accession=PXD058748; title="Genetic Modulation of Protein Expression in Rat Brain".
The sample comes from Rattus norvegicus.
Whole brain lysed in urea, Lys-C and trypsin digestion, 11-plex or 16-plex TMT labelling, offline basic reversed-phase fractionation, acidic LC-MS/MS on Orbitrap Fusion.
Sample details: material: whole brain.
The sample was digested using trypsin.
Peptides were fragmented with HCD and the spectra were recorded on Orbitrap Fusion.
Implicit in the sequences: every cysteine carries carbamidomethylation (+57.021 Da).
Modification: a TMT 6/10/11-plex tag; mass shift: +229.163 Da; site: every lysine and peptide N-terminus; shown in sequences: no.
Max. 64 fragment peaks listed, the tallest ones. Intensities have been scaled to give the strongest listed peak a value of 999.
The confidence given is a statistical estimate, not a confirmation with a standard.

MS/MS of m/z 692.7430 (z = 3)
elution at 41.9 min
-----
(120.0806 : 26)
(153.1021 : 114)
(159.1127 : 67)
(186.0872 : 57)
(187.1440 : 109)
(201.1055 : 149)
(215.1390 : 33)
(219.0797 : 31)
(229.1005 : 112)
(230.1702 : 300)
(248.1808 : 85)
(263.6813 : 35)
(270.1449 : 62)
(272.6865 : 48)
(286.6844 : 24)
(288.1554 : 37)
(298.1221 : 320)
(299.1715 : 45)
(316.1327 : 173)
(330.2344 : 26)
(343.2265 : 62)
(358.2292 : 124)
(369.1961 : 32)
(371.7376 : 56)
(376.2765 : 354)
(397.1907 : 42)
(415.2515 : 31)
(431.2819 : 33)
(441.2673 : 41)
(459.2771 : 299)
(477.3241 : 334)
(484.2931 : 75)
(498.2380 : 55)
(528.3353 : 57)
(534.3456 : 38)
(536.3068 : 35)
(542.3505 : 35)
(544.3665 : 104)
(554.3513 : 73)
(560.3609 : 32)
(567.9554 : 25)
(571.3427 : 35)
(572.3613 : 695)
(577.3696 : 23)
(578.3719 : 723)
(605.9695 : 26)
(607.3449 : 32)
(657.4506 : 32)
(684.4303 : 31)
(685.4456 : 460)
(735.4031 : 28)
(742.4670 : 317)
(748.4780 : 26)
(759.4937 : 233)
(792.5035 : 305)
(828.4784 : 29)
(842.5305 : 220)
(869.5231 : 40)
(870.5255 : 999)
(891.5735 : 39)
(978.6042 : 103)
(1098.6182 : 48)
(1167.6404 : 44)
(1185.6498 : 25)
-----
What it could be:
- QTIIGQPMSVTITTK (near certain, 99%)
Chemical formula: C86[13C]8H164N20[15N]2O27S; Theoretical neutral mass: 2075.2066 Da; Share of listed intensity explained: 83%; Bond coverage: 12 of 14; Neutral mass: 2075.207 Da
What each peak is: 376.28 [y(1) +K]; 477.32 [y(2) +T]; 578.37 [y(3) +T]; 792.50 [y(5) +TI]; 891.57 [y(6) +V]; 978.60 [y(7) +S]; 358.23 [b(1) +Q]; 459.28 [b(2) +T]; 572.36 [b(3) +I]; 685.45 [b(4) +I]; 742.47 [b(5) +G]; 870.53 [b(6) +Q]; 1098.62 [b(8) +PM]; 1185.65 [b(9) +S]; 560.36 [y(3)-H2O]; 441.27 [b(2)-H2O]; 554.35 [b(3)-H2O]; 1167.64 [b(9)-H2O]; 330.23 [a(1)]; 431.28 [a(2)]; 544.37 [a(3)]; 657.45 [a(4)]; 842.53 [a(6)]; 186.09 [int GQ]; 187.14 [int TI-CO]; 201.11 [int PM-CO]; 215.14 [int TI]; 219.08 [int MS]; 229.10 [int PM]; 270.14 [int SVT-H2O]; 288.16 [int SVT]; 298.12 [int PMS-H2O]; 299.17 [int IGQ]; 316.13 [int PMS]; 230.17 [cleaved tag]